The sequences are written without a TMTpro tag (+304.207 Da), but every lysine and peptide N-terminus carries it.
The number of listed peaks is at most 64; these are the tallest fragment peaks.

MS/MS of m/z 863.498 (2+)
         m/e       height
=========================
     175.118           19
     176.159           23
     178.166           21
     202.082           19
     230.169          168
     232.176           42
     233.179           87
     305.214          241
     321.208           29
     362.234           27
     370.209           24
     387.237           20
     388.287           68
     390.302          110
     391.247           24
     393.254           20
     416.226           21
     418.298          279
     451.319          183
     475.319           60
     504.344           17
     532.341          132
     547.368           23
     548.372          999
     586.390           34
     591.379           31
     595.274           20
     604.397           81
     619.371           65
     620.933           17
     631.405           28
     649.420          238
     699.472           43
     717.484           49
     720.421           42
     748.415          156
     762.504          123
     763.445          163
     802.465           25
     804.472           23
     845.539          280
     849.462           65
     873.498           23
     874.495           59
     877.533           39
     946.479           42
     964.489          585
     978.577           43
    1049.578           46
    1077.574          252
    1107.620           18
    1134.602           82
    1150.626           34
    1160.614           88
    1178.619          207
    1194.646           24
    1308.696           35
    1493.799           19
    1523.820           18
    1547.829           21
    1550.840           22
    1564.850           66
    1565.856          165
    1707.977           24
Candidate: LNSETDITPK (very high)
Mods: only the fixed ones; Intensity explained: 68%; Protein's organism: Mus musculus; Residues whose order the peaks leave open: none
Fragment matches: y2 (548.372), b6 (964.489), b1 (418.298), b7 (1077.574), whole tag (305.214), y3 (649.420), b8 (1178.619), y1 (451.319), b4 (748.415), b2 (532.341), y4 (762.504), a1 (390.302), b8-H2O (1160.614), b3 (619.371), b5 (849.462), a7 (1049.578), y6 (978.577), b6-H2O (946.479), a4 (720.421), y5 (877.533), y9 (1308.696), a8 (1150.626), a3 (591.379), y3-H2O (631.405), y8 (1194.646), NS internal (202.082), y7 (1107.620), a2 (504.344)

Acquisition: organism=Mus musculus. Conditions of this sample: strain: C57BL/6J; genotype: wild type; mixed in run: ages 6, 15, 24 and 30 months. Enzyme: trypsin. The data come from Orbitrap Fusion Lumos.